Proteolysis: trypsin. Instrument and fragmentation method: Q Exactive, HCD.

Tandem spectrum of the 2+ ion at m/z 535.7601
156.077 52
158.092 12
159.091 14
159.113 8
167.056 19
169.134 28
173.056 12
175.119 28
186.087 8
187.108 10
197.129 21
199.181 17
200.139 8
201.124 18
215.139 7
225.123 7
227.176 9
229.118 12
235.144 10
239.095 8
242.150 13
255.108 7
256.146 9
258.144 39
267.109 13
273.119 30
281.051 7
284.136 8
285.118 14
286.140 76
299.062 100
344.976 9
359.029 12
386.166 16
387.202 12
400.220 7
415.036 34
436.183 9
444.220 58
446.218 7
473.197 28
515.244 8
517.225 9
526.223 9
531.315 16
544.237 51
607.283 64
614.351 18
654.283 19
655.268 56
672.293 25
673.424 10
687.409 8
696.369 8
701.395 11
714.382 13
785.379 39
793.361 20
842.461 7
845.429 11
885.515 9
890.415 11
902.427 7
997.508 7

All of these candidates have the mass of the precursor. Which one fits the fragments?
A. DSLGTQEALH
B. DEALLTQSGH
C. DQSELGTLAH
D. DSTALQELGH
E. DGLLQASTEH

Answer: E (DGLLQASTEH). Matched b and y fragment ions: 1 for A, 1 for B, 1 for C, 2 for D and 9 for E.

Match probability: 0.99
Fragment annotation: y1 156.077, b2 173.056, a3 258.144, y2-H2O 267.109, y2 285.118, b3 286.140, y3 386.166, int. LQAS 400.220, y4 473.197, y5-H2O 526.223, y5 544.237, y6-H2O 654.283, y6-NH3 655.268, y6 672.293, y7 785.379